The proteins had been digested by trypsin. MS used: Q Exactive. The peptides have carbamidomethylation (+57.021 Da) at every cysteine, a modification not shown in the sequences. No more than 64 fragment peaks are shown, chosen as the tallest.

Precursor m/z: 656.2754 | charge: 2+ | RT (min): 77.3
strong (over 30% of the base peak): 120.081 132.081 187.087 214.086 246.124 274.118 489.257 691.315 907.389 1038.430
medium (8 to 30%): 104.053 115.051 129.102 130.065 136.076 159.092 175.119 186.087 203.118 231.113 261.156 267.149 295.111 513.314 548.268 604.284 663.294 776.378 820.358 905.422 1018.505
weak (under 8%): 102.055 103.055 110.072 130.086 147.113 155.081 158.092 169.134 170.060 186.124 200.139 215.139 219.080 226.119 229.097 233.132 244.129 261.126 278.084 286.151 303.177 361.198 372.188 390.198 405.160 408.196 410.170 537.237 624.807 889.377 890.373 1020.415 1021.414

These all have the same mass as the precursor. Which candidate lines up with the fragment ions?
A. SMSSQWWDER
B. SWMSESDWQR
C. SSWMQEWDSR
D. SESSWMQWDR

B, peptide SWMSESDWQR. b and y ion matches: 2 for A, 10 for B, 2 for C and 2 for D.

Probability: 0.99
Peak assignments:
  102.06 immonium E
  104.05 immonium M
  158.09 y1-NH3
  159.09 immonium W
  175.12 y1
  219.08 internal MS
  246.12 a2
  274.12 b2
  286.15 y2-NH3
  303.18 y2
  405.16 b3
  489.26 y3
  604.28 y4
  691.32 y5
  820.36 y6
  889.38 y7-H2O
  890.37 y7-H2O isotope
  907.39 y7
  1020.42 y8-H2O
  1021.41 y8-H2O isotope
  1038.43 y8